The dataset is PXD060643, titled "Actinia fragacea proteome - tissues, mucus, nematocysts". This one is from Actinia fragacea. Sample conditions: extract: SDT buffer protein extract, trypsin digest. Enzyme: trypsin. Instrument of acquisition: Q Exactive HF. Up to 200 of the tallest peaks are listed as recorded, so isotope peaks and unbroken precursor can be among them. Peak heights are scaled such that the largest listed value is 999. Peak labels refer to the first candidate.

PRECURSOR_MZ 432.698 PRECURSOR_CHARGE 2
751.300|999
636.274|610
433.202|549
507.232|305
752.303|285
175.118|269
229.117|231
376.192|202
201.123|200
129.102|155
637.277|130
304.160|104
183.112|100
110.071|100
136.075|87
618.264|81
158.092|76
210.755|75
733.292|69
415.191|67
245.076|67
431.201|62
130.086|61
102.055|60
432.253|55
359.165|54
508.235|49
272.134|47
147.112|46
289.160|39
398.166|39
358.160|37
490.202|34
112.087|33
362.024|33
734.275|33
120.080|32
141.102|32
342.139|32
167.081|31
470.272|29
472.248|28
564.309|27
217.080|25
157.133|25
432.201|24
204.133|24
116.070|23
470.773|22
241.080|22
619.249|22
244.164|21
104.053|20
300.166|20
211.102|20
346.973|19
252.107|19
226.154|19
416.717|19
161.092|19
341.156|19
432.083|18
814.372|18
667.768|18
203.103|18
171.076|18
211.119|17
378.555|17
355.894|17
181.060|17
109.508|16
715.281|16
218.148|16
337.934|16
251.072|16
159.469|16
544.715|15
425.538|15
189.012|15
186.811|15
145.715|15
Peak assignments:
175.118	y(1)
289.160	y(2)
376.192	y(3)
507.232	y(4)
636.274	y(5)
751.300	y(6)
229.117	b(2)
358.160	b(3)
158.092	y(1)-NH3
272.134	y(2)-NH3
359.165	y(3)-NH3
490.202	y(4)-NH3
618.264	y(5)-H2O
619.249	y(5)-NH3
733.292	y(6)-H2O
734.275	y(6)-NH3
201.123	a(2)
217.080	internal-DE-CO
245.076	internal-DE
102.055	Imm-E
104.053	Imm-M
112.087	Imm-R-NH3
508.235	y(4) 13C
637.277	y(5) 13C
752.303	y(6) 13C
Hits:
1) IDEMSNR [70%]
2) LDEMSNR [30%]